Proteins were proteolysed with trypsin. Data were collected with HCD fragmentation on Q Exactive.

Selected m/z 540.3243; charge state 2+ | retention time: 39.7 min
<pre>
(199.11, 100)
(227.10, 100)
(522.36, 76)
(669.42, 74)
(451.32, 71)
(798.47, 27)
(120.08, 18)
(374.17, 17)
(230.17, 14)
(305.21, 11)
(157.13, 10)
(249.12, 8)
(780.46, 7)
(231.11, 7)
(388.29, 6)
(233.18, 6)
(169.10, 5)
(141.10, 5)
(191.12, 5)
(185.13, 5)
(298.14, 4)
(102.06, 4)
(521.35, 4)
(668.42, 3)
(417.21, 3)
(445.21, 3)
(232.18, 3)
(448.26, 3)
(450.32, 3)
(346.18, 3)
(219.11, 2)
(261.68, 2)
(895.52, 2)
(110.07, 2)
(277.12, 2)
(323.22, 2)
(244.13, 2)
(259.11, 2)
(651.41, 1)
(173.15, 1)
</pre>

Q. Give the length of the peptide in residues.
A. The peptide is 7 residues long.

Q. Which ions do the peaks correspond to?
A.
102.06,immonium E
120.08,immonium F
141.10,internal AP-CO
157.13,a2
169.10,internal AP
185.13,b2
191.12,internal FA-CO
199.11,internal PE-CO
219.11,internal FA
227.10,internal PE
249.12,internal EF-CO
259.11,internal EF-H2O
277.12,internal EF
298.14,internal APE
305.21,tag ion
374.17,internal PEF
445.21,internal APEF
448.26,y5++
451.32,y1
522.36,y2
651.41,y3-H2O
669.42,y3
780.46,y4-H2O
798.47,y4
895.52,y5

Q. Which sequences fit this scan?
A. LAPEFAK(tmtpro) (99%)